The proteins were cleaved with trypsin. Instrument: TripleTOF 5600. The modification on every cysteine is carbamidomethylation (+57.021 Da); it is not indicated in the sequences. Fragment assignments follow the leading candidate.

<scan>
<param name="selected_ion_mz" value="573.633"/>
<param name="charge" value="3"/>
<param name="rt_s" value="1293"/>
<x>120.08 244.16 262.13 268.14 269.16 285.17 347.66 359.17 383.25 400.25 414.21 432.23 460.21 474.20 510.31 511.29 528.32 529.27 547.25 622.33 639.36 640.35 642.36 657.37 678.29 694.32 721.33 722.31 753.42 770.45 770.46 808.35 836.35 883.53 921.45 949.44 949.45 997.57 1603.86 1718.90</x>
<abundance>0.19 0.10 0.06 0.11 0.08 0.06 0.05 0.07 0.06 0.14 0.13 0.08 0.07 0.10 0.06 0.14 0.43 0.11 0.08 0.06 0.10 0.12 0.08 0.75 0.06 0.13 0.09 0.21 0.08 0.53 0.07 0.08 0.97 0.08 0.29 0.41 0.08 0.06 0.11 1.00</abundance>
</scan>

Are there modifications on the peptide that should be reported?
No.

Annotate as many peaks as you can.
ion	m/z
y2	244.16
y4	528.32
y5	657.37
y6	770.45
y7	883.53
y8	997.57
y13	1603.86
b3	359.17
b4	474.20
b6	722.31
b7	836.35
b8	949.44
y5-18	639.36
y5-17	640.35
y6-17	753.42
a6	694.32
a7	808.35
int(QR)	285.17
int(EQR)	414.21
int(SRDT)	460.21
imm. F	120.08

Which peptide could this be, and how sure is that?
#1 DSRDTFNLLEQRPK 99%

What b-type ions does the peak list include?
b3, b4, b6, b7 and b8.